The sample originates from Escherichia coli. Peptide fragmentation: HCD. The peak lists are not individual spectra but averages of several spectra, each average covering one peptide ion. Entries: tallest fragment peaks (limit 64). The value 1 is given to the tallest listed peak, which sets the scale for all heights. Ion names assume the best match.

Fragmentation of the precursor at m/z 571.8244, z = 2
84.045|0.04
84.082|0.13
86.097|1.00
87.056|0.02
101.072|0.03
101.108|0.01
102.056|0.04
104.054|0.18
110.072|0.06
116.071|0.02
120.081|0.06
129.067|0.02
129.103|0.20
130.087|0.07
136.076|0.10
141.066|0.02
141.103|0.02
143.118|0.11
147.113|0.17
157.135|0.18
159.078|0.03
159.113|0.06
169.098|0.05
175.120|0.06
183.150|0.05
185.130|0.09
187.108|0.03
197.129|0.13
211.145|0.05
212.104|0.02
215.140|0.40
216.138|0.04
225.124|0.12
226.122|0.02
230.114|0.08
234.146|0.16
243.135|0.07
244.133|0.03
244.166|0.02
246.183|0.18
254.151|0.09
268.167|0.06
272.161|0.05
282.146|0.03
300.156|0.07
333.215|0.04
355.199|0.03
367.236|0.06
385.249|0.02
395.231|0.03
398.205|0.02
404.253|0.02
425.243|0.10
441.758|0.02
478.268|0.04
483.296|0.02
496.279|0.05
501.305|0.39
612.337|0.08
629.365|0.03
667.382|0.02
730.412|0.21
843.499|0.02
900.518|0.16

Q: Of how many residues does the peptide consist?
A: 11 residues.

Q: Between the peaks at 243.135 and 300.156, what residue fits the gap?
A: The gap comes to 57.021. The residue that fits is glycine (G), residue mass 57.021.

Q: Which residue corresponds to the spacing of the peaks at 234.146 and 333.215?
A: The residue mass of valine (V) is 99.068, which matches the gap of 99.069.

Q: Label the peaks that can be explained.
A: 84.045 = E-H2O immonium; 84.082 = K-NH3 immonium; 86.097 = L/I immonium; 101.072 = Q immonium; 101.108 = K immonium; 102.056 = a1; 129.103 = y1-H2O; 130.087 = y1-NH3; 141.103 = int(PA-CO); 147.113 = y1; 159.113 = int(VS-CO); 169.098 = int(PA); 187.108 = int(VS); 212.104 = int(TQ-H2O); 215.140 = a2; 216.138 = y2-H2O; 225.124 = b2-H2O; 226.122 = int(QP); 230.114 = int(TQ); 234.146 = y2; 243.135 = b2; 268.167 = int(PAV); 272.161 = a3; 282.146 = b3-H2O; 300.156 = b3; 333.215 = y3; 355.199 = int(PAVS); 385.249 = int(LGLT); 395.231 = b4-H2O; 398.205 = int(TQPA); 404.253 = y4; 441.758 = y9-H2O++; 483.296 = y5-H2O; 496.279 = b5-H2O; 501.305 = y5; 612.337 = y6-NH3; 629.365 = y6; 730.412 = y7; 843.499 = y8; 900.518 = y9

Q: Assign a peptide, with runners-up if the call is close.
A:
- ELGLTQPAVSK | near certain, 99%